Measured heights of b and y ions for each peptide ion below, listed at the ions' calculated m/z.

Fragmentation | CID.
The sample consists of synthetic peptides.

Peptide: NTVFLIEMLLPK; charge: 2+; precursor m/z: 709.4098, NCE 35
216.098 | 3 b2
244.166 | 33 y2
315.166 | 8 b3
357.250 | 76 y3
422.254 | 2 y7^2
462.235 | 3 b4
470.334 | 8 y4
552.330 | 1 y9^2
575.319 | 4 b5
601.374 | 14 y5
652.388 | 5 y11^2
688.403 | 20 b6
730.417 | 16 y6
817.445 | 7 b7
843.501 | 14 y7
948.486 | 11 b8
956.585 | 9 y8
1061.570 | 100 b9
1103.653 | 29 y9
1174.654 | 61 b10
1202.722 | 7 y10
1271.707 | 4 b11
1303.769 | 1 y11

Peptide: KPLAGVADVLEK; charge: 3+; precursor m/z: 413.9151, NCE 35
147.113 | 5 y1
170.123 | 1 b3^2
195.123 | 1 y3^2
205.642 | 1 b4^2
226.155 | 2 b2
234.152 | 1 b5^2
244.658 | 2 y4^2
276.155 | 7 y2
283.687 | 29 b6^2
302.171 | 12 y5^2
319.205 | 43 b7^2
337.690 | 100 y6^2
339.239 | 3 b3
376.719 | 21 b8^2
387.224 | 7 y7^2
389.239 | 36 y3
410.276 | 1 b4
426.253 | 19 b9^2
451.253 | 1 y9^2
467.298 | 43 b5
482.795 | 12 b10^2
488.308 | 16 y4
507.795 | 3 y10^2
547.316 | 8 b11^2
556.322 | 1 y11^2
566.366 | 75 b6
603.335 | 57 y5
637.403 | 8 b7
674.372 | 69 y6
752.430 | 5 b8
773.440 | 1 y7
830.462 | 1 y8
851.499 | 1 b9
964.583 | 1 b10

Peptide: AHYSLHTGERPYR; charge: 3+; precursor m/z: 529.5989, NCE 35
175.119 | 1 y1
186.587 | 1 b3^2
209.103 | 9 b2
218.121 | 1 y3^2
230.103 | 1 b4^2
286.645 | 1 b5^2
296.172 | 1 y4^2
338.182 | 1 y2
355.174 | 1 b6^2
360.693 | 1 y5^2
372.167 | 5 b3
389.204 | 1 y6^2
405.698 | 1 b7^2
434.209 | 1 b8^2
435.235 | 1 y3
439.728 | 1 y7^2
459.199 | 1 b4
508.257 | 4 y8^2
564.799 | 3 y9^2
572.283 | 1 b5
591.336 | 1 y4
608.315 | 15 y10^2
625.307 | 1 b11^2
689.847 | 100 y11^2
706.839 | 1 b12^2
709.342 | 1 b6
720.379 | 1 y5
758.376 | 1 y12^2
777.400 | 1 y6
810.389 | 1 b7
867.411 | 1 b8
878.448 | 1 y7
996.453 | 1 b9
1015.507 | 1 y8
1152.554 | 1 b10
1215.623 | 1 y10

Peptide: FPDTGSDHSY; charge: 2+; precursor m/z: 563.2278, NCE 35
182.081 | 4 y1
245.128 | 11 b2
269.113 | 12 y2
360.155 | 14 b3
383.654 | 1 y7^2
406.172 | 6 y3
429.175 | 18 b8^2
441.167 | 4 y8^2
461.203 | 6 b4
472.691 | 60 b9^2
489.694 | 100 y9^2
518.225 | 3 b5
521.199 | 2 y4
605.257 | 1 b6
608.231 | 3 y5
665.253 | 17 y6
720.284 | 9 b7
766.300 | 18 y7
857.342 | 19 b8
881.327 | 35 y8
944.374 | 2 b9
978.380 | 11 y9

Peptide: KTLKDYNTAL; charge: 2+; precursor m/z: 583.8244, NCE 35
203.139 | 9 y2
230.150 | 6 b2
304.187 | 7 y3
343.234 | 18 b3
375.213 | 1 b6^2
412.711 | 1 y7^2
418.230 | 5 y4
432.235 | 9 b7^2
469.253 | 3 y8^2
471.329 | 23 b4
482.759 | 17 b8^2
518.277 | 100 b9^2
581.293 | 1 y5
586.356 | 2 b5
696.320 | 3 y6
749.419 | 15 b6
824.415 | 11 y7
863.462 | 25 b7
937.499 | 21 y8
964.510 | 21 b8
1035.547 | 6 b9
1038.547 | 57 y9